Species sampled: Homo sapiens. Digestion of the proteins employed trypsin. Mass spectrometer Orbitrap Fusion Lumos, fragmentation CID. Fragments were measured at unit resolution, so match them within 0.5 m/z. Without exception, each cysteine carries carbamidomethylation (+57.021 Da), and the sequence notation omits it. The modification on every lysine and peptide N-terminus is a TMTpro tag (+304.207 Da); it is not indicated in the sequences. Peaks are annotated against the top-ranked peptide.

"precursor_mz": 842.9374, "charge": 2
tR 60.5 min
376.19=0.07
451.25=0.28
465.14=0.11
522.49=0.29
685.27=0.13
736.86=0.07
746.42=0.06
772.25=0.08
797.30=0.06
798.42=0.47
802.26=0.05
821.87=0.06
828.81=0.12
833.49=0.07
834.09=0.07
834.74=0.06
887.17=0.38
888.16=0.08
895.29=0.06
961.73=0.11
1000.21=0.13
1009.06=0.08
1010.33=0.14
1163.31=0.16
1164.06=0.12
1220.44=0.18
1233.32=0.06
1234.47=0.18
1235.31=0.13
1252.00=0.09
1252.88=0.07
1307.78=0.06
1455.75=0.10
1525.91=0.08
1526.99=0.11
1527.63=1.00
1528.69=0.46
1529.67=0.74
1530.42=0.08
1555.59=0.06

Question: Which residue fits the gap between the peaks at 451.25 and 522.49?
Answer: Gap of 71.24 observed, consistent with residue mass 71.04 for alanine (A).

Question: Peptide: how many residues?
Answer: 8 residues long.

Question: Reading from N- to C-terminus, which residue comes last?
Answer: K (lysine).

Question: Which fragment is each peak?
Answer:
mz,ion
451.25,y1
522.49,y2
685.27,y3
798.42,y4
1220.44,y7
465.14,b1
772.25,b3
887.17,b4
1000.21,b5
1163.31,b6
1234.47,b7
895.29,y5-H2O
834.09,precursor-H2O++
888.16,b4 M+1
1235.31,b7 M+1

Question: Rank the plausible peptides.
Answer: CFCDLYAK - 0.99

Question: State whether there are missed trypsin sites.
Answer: No missed sites.